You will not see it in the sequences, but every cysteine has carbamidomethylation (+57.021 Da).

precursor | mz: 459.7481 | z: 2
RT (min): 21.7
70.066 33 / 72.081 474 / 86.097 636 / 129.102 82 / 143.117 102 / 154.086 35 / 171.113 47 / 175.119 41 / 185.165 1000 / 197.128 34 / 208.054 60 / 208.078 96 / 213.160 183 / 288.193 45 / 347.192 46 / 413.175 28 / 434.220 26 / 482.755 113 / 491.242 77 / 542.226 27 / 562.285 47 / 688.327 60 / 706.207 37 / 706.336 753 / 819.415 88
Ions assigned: 72.081 = immonium V, 86.097 = immonium L/I, 129.102 = y1-18, 143.117 = IG-28 internal, 171.113 = IG internal, 185.165 = a2, 213.160 = b2, 347.192 = y3, 434.220 = y4, 491.242 = y5, 562.285 = y6, 688.327 = y8-18, 706.336 = y8, 819.415 = y9
Best match: VIGSAGSAEK - 99%
Bond coverage: 6 of 9
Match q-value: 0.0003
Protein match: NADP-dependent oxidoreductase (RAM_02270, A0A9R0NQW4)
Order not shown by the fragments: G3-S4, A8-K10

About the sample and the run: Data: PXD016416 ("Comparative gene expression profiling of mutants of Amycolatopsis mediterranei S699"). Sampled organism(s): Amycolatopsis mediterranei S699. Recorded for this sample: material: cells. The protease here was trypsin. The instrument was Q Exactive.